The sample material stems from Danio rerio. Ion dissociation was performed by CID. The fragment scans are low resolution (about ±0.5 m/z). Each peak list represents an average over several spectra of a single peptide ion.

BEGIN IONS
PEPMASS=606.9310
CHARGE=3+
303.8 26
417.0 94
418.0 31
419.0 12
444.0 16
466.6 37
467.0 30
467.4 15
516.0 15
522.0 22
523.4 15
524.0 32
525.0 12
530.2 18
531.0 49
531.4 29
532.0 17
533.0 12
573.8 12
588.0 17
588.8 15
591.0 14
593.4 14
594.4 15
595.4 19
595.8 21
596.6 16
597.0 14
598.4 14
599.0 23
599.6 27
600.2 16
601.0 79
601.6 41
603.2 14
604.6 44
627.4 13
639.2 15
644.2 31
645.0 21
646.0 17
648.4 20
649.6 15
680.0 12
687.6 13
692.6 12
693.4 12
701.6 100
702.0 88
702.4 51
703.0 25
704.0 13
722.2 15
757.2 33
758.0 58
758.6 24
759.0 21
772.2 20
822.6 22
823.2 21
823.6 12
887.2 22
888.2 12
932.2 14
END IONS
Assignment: SC(cam)EFSFEC(cam)QNILER
Assignment confidence: 99%
Competing matches: n/a
Elemental formula: C76H115N21O27S2
Matched intensity: 44%
Cleavages seen: 9 of 13
Identified fragments:
mz,ion
417.0,y3
530.2,y4
644.2,y5
772.2,y6
932.2,y7
466.6,y7^2
531.0,y8^2
604.6,y9^2
648.4,y10^2
887.2,b7
444.0,b7^2
588.0,b9^2
701.6,b11^2
822.6,b13^2
524.0,b4 or b8^2
758.0,b6 or b12^2
601.0,p-H2O^3
418.0,y3 M+1
888.2,b7 M+1